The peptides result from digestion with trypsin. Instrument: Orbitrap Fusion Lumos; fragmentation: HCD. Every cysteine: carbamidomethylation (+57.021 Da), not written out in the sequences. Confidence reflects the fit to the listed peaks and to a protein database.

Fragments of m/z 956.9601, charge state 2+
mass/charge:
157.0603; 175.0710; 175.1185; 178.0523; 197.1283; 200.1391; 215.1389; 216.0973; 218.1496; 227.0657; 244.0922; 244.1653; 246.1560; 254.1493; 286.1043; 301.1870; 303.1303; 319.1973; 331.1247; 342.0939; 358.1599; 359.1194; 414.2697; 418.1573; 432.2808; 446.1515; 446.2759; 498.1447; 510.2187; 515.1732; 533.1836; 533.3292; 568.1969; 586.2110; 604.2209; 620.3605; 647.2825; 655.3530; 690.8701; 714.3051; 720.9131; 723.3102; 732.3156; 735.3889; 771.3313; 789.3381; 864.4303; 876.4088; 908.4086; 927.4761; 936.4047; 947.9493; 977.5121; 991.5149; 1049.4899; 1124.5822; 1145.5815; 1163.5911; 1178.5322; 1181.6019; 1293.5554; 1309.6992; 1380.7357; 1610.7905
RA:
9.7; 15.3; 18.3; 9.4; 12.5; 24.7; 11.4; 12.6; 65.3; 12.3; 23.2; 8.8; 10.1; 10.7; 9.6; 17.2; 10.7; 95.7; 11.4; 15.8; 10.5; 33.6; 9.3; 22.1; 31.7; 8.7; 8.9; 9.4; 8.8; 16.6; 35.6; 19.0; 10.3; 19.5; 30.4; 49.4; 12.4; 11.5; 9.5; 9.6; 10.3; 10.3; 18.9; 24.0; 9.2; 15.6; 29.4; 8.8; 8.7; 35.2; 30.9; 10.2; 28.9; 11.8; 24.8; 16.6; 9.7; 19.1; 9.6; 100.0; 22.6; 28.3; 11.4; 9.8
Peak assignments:
  218.1496 y2
  319.1973 y3
  432.2808 y4
  533.3292 y5
  620.3605 y6
  735.3889 y7
  864.4303 y8
  977.5121 y9
  1124.5822 y10
  1181.6019 y11
  1309.6992 y12
  655.3530 y12²⁺
  1380.7357 y13
  690.8701 y13²⁺
  1610.7905 y15
  175.0710 b2
  303.1303 b3
  418.1573 b4
  533.1836 b5
  604.2209 b6
  732.3156 b7
  789.3381 b8
  936.4047 b9
  1049.4899 b10
  1178.5322 b11
  1293.5554 b12
  647.2825 b12²⁺
  200.1391 y2-H2O
  301.1870 y3-H2O
  414.2697 y4-H2O
  1163.5911 y11-H2O
  157.0603 b2-H2O
  286.1043 b3-NH3
  515.1732 b5-H2O
  586.2110 b6-H2O
  714.3051 b7-H2O
  771.3313 b8-H2O
  908.4086 a9
  947.9493 p-H2O²⁺
  197.1283 int TL-H2O
  215.1389 int TL
  216.0973 int SQ
  244.0922 int QD
  331.1247 int SQD
  358.1599 int IED
  359.1194 int QDD
  446.1515 int SQDD
  446.2759 int KGFI
Best hit: SSQDDAKGFIEDSTLTAK 99%
Modified residues: none; Formula: C80H129N21O33; Bond coverage: 15 of 17; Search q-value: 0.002; Termini: one end was not made by the enzyme